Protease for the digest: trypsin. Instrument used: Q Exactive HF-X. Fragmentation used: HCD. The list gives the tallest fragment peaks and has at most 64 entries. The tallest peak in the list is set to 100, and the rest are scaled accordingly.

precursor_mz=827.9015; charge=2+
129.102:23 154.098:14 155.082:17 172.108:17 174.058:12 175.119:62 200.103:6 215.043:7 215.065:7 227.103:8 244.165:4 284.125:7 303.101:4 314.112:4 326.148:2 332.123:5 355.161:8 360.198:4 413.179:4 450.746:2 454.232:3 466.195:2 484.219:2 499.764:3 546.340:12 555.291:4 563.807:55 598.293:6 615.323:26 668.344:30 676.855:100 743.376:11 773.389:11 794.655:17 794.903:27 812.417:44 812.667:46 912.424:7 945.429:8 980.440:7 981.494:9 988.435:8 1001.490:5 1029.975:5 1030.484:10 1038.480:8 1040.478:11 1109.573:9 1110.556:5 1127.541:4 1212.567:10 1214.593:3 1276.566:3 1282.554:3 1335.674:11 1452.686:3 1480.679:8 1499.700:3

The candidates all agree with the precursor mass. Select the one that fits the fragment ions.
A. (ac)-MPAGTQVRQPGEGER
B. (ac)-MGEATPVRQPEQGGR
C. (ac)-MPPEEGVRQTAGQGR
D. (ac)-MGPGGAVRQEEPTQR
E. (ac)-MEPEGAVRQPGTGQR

E; (ac)-MEPEGAVRQPGTGQR. Compare the matched b and y ions: 3 for A, 3 for B, 4 for C, 3 for D and 11 for E.

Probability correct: 0.99
Interpreted peaks: 676.855 is y13++ | 175.119 is y1 | 563.807 is y11++ | 668.344 is y13-NH3++ | 615.323 is y6 | 155.082 is int(PG) | 174.058 is b1 | 1335.674 is y13-NH3 | 743.376 is y7 | 1040.478 is b9 | 1109.573 is y11-NH3 | 355.161 is int(PEGA) | 1480.679 is b14 | 227.103 is int(EP) | 912.424 is b8 | 284.125 is int(PEG) | 598.293 is y6-NH3 | 555.291 is y11-NH3++ | 303.101 is b2 | 360.198 is y3 | 1452.686 is a14 | 454.232 is int(PEGAV)